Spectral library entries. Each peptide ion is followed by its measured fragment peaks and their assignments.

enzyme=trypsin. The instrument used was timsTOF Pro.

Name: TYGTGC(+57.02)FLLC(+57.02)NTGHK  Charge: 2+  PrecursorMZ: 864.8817
```text
	274.119,0.187
	299.137,0.219
	320.155,0.136
	341.191,0.153 y3
	405.179,0.205 b4-H2O
	458.168,0.136
	549.220,0.180
	585.273,0.205
	594.233,0.146
	613.234,0.231
	618.265,0.164
	653.797,0.194 y11++
	655.290,0.152
	674.337,0.194
	699.293,0.176 y6-NH3
	704.828,0.473
	706.322,0.169
	716.298,0.272 y6
	717.319,0.148
	719.311,0.155
	732.831,0.554 y13++
	733.336,0.614 y13++ M+1
	733.836,0.649 y13++ M+2
	759.301,0.166
	759.315,0.178
	789.360,0.185
	801.347,0.457
	812.359,0.161 y7-NH3
	814.372,0.355 y14++
	829.387,1.000 y7
	847.879,0.178
	856.382,0.203 p-NH3++
	866.814,0.312
	866.979,0.199
	942.474,0.243 y8
	1089.524,0.198
	1089.550,0.162 y9
	1091.536,0.252
	1155.477,0.169 b10-H2O
	1465.648,0.134
```
How sure: 0.99

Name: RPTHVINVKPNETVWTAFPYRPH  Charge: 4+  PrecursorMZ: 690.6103
```text
	242.122,0.053
	341.139,0.053
	341.219,0.052
	408.706,0.109 y6++
	409.735,0.067 b7++
	411.096,0.057
	417.222,0.055 internal PYR
	486.939,0.080
	492.256,0.104 b4
	508.152,0.085
	515.300,0.061
	523.290,0.067
	524.231,0.055
	552.627,0.052
	572.282,0.056 y14+++
	573.287,0.058
	591.336,0.054 b5
	648.328,0.060
	655.319,0.052
	669.339,1.000 y5
	674.772,0.076
	677.207,0.073
	681.773,0.100
	704.409,0.069 b6
	705.423,0.054
	743.897,0.054 b13++
	744.403,0.128
	784.931,0.085 b14-NH3++
	793.433,0.283 b14++
	816.407,0.292 y6
	835.428,0.052
	863.958,0.088
	887.443,0.315 y7
	889.533,0.056
	890.525,0.076
	917.516,0.062 b8
	927.993,0.054 b16-H2O++
	964.511,0.054
	988.489,0.163 y8
	990.488,0.057
```
How sure: 0.99